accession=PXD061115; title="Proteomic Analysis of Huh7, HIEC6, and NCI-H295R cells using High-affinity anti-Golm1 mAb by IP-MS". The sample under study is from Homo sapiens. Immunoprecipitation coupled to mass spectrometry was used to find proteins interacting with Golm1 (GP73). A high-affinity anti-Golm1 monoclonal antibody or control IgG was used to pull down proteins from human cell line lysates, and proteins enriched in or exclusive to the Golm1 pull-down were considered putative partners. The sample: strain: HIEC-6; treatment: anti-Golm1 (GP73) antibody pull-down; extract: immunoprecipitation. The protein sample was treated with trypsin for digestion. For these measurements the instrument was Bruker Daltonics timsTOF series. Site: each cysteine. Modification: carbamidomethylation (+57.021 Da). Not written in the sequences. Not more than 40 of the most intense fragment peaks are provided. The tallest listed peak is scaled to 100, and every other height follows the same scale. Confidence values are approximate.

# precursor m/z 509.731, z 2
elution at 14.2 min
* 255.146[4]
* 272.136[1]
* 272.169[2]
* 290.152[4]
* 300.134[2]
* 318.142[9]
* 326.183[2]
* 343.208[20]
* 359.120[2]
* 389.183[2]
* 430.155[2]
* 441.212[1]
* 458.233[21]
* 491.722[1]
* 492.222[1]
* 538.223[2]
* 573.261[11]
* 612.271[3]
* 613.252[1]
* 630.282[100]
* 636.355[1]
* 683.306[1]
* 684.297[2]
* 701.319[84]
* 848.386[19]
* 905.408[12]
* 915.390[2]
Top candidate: M(+15.99)IGACHASR (uncertain, 50%) or M(+15.99)GIACHASR (outside chance, 5%) or something unlisted (uncertain, 45%)
The order of two neighbouring residues is in doubt.
Precursor neutral mass: 1017.447 Da
Fragment ions under the best match:
m/z 630.28: y5
m/z 701.32: y6
m/z 318.14: b3
m/z 389.18: b4
m/z 612.27: y5-18
m/z 613.25: y5-17
m/z 683.31: y6-18
m/z 684.30: y6-17
m/z 300.13: b3-18
m/z 290.15: a3